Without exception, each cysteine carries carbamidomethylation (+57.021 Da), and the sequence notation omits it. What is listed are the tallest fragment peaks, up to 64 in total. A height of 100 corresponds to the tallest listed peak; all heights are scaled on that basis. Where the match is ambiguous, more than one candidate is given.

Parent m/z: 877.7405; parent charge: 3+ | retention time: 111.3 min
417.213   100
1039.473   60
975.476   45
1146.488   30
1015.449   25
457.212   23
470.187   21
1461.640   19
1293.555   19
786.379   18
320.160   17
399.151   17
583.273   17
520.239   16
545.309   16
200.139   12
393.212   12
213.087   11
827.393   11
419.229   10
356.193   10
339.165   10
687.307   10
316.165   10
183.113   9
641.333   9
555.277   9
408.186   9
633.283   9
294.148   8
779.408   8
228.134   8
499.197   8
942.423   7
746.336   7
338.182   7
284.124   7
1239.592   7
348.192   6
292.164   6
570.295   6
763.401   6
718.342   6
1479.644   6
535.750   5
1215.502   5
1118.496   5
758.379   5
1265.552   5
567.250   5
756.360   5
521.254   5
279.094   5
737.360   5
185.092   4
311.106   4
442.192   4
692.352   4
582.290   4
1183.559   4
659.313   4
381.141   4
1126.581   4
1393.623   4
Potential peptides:
1. YDGITHVGGDMFVSIPDADAIYM(+15.99)K (99%)
Modified residues: oxidation on M23 | Calculated mass: 2630.2033 Da | Precursor error: -1.4 ppm | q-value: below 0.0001 | Protein: O-methyltransferase domain-containing protein (GLYMA_12G109800, I1LS00) | Protein positions: 241-264 | Precursor neutral mass: 2630.200 Da | Order taken from the database: Y1-D2, G3-H6, G8-D10, M23-K24
Fragment ions:
| m/z | ion |
|---|---|
| 279.094 | b2 |
| 284.124 | int(PDA) |
| 294.148 | y2 |
| 338.182 | int(THV) |
| 348.192 | int(AIY) |
| 393.212 | y3-CH4SO |
| 399.151 | int(PDAD) |
| 457.212 | y3 |
| 470.187 | int(PDADA) |
| 520.239 | y9++ |
| 570.295 | y4 |
| 583.273 | int(PDADAI) |
| 641.333 | y5 |
| 659.313 | a6 |
| 687.307 | b6 |
| 756.360 | y6 |
| 758.379 | a7 |
| 763.401 | y7-CH4SO |
| 786.379 | b7 |
| 827.393 | y7 |
| 942.423 | y8 |
| 975.476 | y9-CH4SO |
| 1015.449 | b10 |
| 1039.473 | y9 |
| 1118.496 | a11 |
| 1146.488 | b11 |
| 1239.592 | y11 |
| 1265.552 | a12 |
| 1293.555 | b12 |
| 1461.640 | b14-H2O |
| 1479.644 | b14 |
Further peaks fit a co-eluting peptide: QVQCISFIAYKPPGF, charge 2, m/z 877.95; its peaks: b2 228.134, y3 320.160, b3 356.193, y4 417.213, y5 545.309, y7 779.408

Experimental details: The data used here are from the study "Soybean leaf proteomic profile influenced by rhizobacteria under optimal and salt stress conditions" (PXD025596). organism=Glycine max. Protease: trypsin. The instrument was Q Exactive HF.